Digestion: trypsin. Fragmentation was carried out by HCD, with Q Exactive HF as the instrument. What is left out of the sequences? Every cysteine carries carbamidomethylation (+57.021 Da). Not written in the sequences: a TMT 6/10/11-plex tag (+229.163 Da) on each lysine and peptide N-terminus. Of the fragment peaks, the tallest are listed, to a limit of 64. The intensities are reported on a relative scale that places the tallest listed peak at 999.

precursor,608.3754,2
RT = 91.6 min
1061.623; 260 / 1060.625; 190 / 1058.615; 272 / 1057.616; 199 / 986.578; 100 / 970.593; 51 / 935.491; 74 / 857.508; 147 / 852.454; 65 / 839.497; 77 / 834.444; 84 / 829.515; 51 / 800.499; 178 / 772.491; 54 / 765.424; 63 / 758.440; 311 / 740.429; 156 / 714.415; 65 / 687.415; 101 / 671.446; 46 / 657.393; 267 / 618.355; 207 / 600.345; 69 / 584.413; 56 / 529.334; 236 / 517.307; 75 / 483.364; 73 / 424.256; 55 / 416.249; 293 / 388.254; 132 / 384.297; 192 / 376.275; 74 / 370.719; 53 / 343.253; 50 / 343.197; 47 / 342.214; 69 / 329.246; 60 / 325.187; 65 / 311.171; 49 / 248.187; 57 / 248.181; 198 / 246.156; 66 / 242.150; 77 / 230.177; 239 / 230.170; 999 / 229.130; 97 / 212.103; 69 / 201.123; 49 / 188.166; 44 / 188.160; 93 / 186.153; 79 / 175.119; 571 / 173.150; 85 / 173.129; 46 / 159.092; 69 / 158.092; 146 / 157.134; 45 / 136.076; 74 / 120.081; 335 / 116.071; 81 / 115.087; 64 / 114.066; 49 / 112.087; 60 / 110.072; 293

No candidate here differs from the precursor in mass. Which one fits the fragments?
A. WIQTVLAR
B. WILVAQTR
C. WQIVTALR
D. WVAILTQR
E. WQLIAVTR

Chosen: A (WIQTVLAR).

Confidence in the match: confident, 99%
Peak identities:
| m/z | ion |
|---|---|
| 175.119 | y1 |
| 246.156 | y2 |
| 687.415 | y6 |
| 800.499 | y7 |
| 416.249 | b1 |
| 529.334 | b2 |
| 657.393 | b3 |
| 758.440 | b4 |
| 857.508 | b5 |
| 970.593 | b6 |
| 158.092 | y1-NH3 |
| 229.130 | y2-NH3 |
| 342.214 | y3-NH3 |
| 740.429 | b4-H2O |
| 839.497 | b5-H2O |
| 388.254 | a1 |
| 829.515 | a5 |
| 325.187 | int. IQT-H2O |
| 343.197 | int. IQT |
| 112.087 | R-NH3 immonium |
| 159.092 | W immonium |
| 230.170 | cleaved tag |